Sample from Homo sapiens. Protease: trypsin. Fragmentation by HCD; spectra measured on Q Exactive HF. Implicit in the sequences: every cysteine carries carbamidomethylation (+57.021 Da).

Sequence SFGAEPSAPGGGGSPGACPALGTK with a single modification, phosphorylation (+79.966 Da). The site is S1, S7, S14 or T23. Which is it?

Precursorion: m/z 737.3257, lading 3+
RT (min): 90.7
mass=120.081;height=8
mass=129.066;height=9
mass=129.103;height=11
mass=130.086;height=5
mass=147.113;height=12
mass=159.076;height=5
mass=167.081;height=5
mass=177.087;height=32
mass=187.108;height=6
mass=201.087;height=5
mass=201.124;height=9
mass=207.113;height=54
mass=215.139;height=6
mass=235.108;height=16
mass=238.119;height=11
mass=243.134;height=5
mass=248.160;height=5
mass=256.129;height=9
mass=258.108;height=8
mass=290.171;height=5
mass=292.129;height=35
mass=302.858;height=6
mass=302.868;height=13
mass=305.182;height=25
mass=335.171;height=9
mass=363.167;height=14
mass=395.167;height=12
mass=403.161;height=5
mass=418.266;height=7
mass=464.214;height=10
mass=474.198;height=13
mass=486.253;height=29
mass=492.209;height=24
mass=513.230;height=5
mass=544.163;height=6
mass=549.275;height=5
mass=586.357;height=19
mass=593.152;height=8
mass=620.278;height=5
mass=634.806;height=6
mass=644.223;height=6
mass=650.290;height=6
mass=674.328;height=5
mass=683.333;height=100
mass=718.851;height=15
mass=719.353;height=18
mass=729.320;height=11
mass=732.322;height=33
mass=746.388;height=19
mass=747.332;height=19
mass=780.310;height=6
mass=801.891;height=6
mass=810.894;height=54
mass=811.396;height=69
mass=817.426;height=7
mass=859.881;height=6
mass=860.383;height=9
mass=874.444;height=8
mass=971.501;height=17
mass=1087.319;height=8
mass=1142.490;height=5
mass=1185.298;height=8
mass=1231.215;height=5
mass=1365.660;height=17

So it is S14: SFGAEPSAPGGGGS[Phospho]PGACPALGTK. The site that agrees with y16++ at 732.322 and b8+ at 747.332 is S14 and not S7. Checked against y3+ at 305.182, y10++ at 486.253 and y6+ at 586.357: S14 fits, no fit for T23. S14 accounts for b3+ at 292.129, b5+ at 492.209 and y16++ at 732.322, which S1 cannot do.

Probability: 99%
Peak labels: y1+ = 147.11, y2+ = 248.16, y3+ = 305.18, y4+ = 418.27, y6+ = 586.36, y7+ = 746.39, y8+ = 817.43, y9+ = 874.44, y10+ = 971.50, y10++ = 486.25, y16++ = 732.32, y19++ = 859.88, b2+ = 235.11, b3+ = 292.13, b4+ = 363.17, b5+ = 492.21, b8+ = 747.33, y1-H2O+ = 129.10, y1-NH3+ = 130.09, y4-NH3++ = 201.12, y12-H3PO4++ = 549.28, y15-H3PO4++ = 634.81, y16-H3PO4+ = 1365.66, y16-H3PO4++ = 683.33, y17-H3PO4++ = 718.85, y19-H3PO4++ = 810.89, b5-H2O+ = 474.20, b8-H2O+ = 729.32, a2+ = 207.11, a4+ = 335.17, a5+ = 464.21, GA internal = 129.07, SA internal = 159.08, AE internal = 201.09, PSA-H2O internal = 238.12, PSA internal = 256.13, GAE internal = 258.11, imm F = 120.08, y17-H3PO4++ M+1 = 719.35, y19-H3PO4++ M+1 = 811.40, y19++ M+1 = 860.38